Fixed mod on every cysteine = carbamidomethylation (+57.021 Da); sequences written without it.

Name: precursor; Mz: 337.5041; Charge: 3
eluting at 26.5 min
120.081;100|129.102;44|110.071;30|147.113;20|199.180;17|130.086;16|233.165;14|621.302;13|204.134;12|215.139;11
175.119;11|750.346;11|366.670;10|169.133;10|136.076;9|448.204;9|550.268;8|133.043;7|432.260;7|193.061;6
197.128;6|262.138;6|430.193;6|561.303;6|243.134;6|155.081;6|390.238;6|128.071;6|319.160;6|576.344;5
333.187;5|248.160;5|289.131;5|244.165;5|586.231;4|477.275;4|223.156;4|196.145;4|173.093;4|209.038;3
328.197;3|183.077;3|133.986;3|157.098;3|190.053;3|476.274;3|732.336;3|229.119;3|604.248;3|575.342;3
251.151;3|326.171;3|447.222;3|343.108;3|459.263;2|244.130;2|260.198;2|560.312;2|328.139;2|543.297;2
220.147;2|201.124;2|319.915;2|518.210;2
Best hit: FIEACKDK - 99%
Modified residues: only the fixed ones
Chemical formula: C44H71N11O14S
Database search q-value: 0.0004
Protein: Cytochrome c oxidase subunit 5A, mitochondrial (100134927, Q2F5S6)
Position in protein: 98-105
Observed mass: 1009.490 Da
What each peak is: 120.081 (imm(F)), 129.102 (y1-H2O), 147.113 (y1), 130.086 (y1-NH3), 233.165 (a2), 621.302 (y5), 750.346 (y6), 366.670 (b6-NH3++), 550.268 (y4), 133.043 (imm(C(cam))), 262.138 (y2), 390.238 (y3), 732.336 (b6-NH3), 244.130 (y2-H2O)

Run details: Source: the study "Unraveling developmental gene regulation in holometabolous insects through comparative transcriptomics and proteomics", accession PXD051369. This one is from Bombyx mori. Protease for the digest: trypsin. The measurements used Orbitrap Exploris 480 as the mass spectrometer and HCD for fragmentation.